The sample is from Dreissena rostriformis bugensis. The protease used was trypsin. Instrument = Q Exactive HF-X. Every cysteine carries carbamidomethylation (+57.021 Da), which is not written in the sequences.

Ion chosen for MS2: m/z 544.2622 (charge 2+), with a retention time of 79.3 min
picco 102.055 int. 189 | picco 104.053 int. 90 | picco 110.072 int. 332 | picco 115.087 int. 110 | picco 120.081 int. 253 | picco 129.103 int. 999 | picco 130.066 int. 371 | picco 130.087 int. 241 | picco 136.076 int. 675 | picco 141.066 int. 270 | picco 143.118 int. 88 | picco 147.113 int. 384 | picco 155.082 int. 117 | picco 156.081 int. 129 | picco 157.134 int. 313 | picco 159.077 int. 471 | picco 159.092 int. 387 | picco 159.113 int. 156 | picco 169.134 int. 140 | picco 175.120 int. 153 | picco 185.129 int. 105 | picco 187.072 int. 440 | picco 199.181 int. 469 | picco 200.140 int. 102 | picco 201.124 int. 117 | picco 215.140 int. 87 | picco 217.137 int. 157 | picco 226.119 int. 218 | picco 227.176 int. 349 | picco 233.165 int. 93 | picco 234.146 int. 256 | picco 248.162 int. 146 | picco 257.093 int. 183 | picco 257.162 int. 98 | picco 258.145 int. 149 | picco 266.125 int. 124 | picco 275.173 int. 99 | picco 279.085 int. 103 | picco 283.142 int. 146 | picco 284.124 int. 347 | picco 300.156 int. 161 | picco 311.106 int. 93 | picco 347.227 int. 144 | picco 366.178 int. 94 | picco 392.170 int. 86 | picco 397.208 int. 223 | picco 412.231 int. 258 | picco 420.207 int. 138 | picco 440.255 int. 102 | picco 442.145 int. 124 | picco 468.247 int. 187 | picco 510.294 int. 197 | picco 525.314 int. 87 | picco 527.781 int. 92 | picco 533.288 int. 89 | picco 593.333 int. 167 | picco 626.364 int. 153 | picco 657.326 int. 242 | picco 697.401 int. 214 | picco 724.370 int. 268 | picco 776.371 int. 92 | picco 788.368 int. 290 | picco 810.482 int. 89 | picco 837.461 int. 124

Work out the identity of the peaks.
y(1) +K (147.113); y(2) +S (234.146); y(3) +I (347.227); y(4) +Y (510.294); y(5) +M[Oxidation] (657.326); y(6) +M (788.368); b(2) +GE (187.072); b(3) +L (300.156); y(1)-H2O (129.103); y(1)-NH3 (130.087); y(5)-CH4SO (593.333); y(6)-CH4SO (724.370); y(7)-CH4SO (837.461); a(2) (159.077); internal-LMM[Oxidation] (392.170); internal-MM[Oxidation]Y (442.145); E immonium (102.055); M immonium (104.053); Y immonium (136.076)

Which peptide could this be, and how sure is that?
GELMM[Oxidation]YISK, fairly confident, 95%
Another precursor seems to contribute: WSPQGTYLATLHQK, 3+, precursor 543.95. Ions: y(2) (275.173); y(3) (412.231); y(4) (525.314); y(5) (626.364); y(6) (697.401); y(7) (810.482)